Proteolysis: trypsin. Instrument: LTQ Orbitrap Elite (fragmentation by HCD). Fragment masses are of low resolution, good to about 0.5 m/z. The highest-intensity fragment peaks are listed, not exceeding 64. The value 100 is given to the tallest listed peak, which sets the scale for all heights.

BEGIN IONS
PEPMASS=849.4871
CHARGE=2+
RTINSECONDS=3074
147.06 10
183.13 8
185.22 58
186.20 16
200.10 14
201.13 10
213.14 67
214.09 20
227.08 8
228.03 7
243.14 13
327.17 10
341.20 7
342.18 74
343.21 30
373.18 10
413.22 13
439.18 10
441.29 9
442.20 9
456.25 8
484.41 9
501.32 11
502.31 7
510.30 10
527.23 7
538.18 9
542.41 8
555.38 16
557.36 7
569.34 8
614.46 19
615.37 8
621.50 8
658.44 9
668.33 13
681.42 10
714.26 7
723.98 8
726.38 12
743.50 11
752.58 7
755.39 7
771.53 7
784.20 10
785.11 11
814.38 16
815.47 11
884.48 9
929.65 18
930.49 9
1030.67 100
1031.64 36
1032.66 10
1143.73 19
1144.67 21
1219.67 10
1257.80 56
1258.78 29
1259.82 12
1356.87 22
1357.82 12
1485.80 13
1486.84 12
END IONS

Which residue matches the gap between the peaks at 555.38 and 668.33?
The match is leucine or isoleucine (L/I): gap 112.95, residue mass 113.08.

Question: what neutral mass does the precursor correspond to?
Mass (neutral) 1696.960 Da, computed as (m/z − 1.00728) × 2.

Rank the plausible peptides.
VLEVNITDAELQLLK, probability 99%

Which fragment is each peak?
y1 = 147.06, a2 = 185.22, b2 = 213.14, y2-NH3 = 243.14, b3 = 342.18, y3 = 373.18, a4 = 413.22, b4 = 441.29, y4-NH3 = 484.41, y4 = 501.32, a5 = 527.23, b5-NH3 = 538.18, b5 = 555.38, y5 = 614.46, y5 M+1 = 615.37, b6 = 668.33, y6 = 743.50, b7-NH3 = 752.58, y7 = 814.38, b8 = 884.48, y8 = 929.65, y8 M+1 = 930.49, y9 = 1030.67, y9 M+1 = 1031.64, y10 = 1143.73, y11 = 1257.80, y11 M+1 = 1258.78, y12 = 1356.87, y12 M+1 = 1357.82, y13 = 1485.80, y13 M+1 = 1486.84

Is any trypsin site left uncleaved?
The peptide contains none.

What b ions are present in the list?
b2, b3, b4, b5, b6 and b8.

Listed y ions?
y1, y3, y4, y5, y6, y7, y8, y9, y10, y11, y12 and y13.